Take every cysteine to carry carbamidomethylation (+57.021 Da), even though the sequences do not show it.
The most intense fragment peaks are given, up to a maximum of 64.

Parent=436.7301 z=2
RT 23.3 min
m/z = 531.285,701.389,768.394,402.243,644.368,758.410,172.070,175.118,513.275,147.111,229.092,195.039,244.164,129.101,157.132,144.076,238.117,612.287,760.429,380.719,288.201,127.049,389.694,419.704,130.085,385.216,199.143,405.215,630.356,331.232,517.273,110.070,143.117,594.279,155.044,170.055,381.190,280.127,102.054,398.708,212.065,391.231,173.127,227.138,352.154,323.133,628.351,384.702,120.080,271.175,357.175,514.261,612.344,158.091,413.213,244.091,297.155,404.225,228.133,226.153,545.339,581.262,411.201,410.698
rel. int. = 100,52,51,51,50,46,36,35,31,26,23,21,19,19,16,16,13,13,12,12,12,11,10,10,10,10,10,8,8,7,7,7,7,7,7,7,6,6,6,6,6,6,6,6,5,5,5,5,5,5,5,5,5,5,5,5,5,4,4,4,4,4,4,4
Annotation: 175.12: y1 | 288.20: y2 | 402.24: y3 | 531.29: y4 | 644.37: y5 | 701.39: y6 | 758.41: y7 | 172.07: b2 | 229.09: b3 | 158.09: y1-NH3 | 271.18: y2-NH3 | 385.22: y3-NH3 | 513.28: y4-H2O | 514.26: y4-NH3 | 155.04: b2-NH3 | 212.07: b3-NH3 | 144.08: a2 | 228.13: NI internal | 244.09: EN internal | 357.18: LEN internal | 102.05: imm E
ID: NGGLENIR
P(correct): 99%
Molecular formula: C35H61N13O13 | Monoisotopic mass: 871.4512 Da | Error: -6.3 ppm | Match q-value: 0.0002 | Order taken from the database: none

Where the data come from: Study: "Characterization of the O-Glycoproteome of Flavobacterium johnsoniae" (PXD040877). Species: Flavobacterium johnsoniae UW101. Recorded for this sample: strain: UW101; material: soluble fraction; extract: SDS-PAGE gel bands, trypsin digest. Proteolytic enzyme: trypsin. Measurements were performed with Orbitrap Fusion Lumos as the instrument.